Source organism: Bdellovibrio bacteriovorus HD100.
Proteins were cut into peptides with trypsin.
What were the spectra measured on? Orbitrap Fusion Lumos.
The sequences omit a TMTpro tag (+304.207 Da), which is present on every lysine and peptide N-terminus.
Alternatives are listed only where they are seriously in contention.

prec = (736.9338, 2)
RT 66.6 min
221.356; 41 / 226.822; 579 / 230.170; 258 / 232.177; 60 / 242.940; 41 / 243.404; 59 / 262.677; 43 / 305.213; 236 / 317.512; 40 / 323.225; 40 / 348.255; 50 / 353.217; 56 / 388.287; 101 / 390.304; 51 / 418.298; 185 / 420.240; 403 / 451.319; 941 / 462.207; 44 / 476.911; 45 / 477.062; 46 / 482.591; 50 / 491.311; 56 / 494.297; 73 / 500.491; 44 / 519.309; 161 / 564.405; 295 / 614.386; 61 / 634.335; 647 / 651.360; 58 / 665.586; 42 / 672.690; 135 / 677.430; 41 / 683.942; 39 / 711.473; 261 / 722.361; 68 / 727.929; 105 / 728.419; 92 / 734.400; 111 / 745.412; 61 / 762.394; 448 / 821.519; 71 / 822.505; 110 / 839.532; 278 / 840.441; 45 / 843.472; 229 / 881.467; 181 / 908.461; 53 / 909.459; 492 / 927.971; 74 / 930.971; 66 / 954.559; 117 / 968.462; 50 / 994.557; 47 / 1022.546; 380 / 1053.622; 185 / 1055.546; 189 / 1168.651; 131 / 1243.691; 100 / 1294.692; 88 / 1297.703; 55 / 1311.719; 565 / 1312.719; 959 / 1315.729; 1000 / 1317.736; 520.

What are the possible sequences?
- DVDQFIK - confident

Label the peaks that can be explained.
305.213 intact tag, 420.240 b(1), 451.319 y(1), 491.311 a(2), 519.309 b(2), 564.405 y(2), 634.335 b(3), 711.473 y(3), 727.929 parent-18(2+), 728.419 parent-17(2+), 734.400 a(4), 762.394 b(4), 821.519 y(4)-18, 822.505 y(4)-17, 839.532 y(4), 881.467 a(5), 909.459 b(5), 954.559 y(5), 994.557 a(6), 1022.546 b(6), 1053.622 y(6)